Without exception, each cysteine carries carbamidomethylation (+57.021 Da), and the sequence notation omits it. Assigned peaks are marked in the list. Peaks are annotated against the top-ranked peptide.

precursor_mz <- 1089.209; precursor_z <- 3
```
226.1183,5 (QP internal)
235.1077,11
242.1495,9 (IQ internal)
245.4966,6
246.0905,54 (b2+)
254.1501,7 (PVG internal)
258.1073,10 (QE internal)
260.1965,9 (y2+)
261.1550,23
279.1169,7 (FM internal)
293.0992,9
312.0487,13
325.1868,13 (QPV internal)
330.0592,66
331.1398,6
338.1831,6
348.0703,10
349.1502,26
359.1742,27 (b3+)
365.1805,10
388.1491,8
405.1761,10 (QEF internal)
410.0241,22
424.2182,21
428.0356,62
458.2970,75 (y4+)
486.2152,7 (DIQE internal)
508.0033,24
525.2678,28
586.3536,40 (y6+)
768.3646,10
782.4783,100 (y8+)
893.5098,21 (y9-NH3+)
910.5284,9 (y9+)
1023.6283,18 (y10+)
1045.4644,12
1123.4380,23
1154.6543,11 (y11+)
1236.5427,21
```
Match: MNIINGGEHADNNVDIQEFMIQPVGAPTLK
Reliability: high, 90%
Modified residues: none | Backbone bonds with an ion: 9 of 29 | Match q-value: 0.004 | Taxon: Klebsiella pneumoniae | Order taken from the database: M1-N2, I4-F19, P23-V24, G25-A26, P27-T28, L29-K30

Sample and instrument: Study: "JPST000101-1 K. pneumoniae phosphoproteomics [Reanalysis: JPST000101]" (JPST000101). Organism of origin: Klebsiella pneumoniae. Sample conditions: extract: phosphopeptide enrichment. The enzyme used for digestion was trypsin. Which instrument? TripleTOF 5600.